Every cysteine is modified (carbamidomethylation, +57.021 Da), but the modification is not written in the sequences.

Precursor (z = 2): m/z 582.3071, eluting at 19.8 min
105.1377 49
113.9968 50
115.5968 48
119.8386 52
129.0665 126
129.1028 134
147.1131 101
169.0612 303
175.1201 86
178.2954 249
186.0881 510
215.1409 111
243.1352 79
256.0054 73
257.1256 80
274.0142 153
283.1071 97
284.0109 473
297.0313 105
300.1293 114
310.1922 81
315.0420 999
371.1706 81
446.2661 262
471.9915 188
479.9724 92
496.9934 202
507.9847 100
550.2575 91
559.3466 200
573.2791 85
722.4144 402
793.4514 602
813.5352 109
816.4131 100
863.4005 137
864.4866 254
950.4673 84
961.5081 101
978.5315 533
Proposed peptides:
- GQNAAYLGELK	99%
Theoretical neutral mass: 1162.5982 Da
Error: +1.2 ppm
Backbone bonds with an ion: 7 of 10
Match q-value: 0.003
Protein match: Replication protein A 70 kDa DNA-binding subunit (RPA1, P27694)
Protein positions: 541-551
Taxon: Homo sapiens
Neutral mass: 1162.600 Da
Cleavage: one end was not made by the enzyme
Residues whose order the peaks leave open: G1-Q2, G8-L10
Matched peaks:
  147.1131 y1
  446.2661 y4
  559.3466 y5
  722.4144 y6
  793.4514 y7
  864.4866 y8
  978.5315 y9
  186.0881 b2
  300.1293 b3
  371.1706 b4
  129.1028 y1-H2O
  961.5081 y9-NH3
  169.0612 b2-NH3
  283.1071 b3-NH3
  215.1409 int. EL-CO
  243.1352 int. EL
  257.1256 int. NAA

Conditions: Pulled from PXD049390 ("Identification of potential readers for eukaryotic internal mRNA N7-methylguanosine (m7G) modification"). Sample source (organism): Homo sapiens. Sample conditions: strain: HepG2; material: cell lysate; extract: biotinylated RNA probe streptavidin pull-down; fraction: gel band 04. The protease used was trypsin. MS instrument: Orbitrap Fusion Lumos.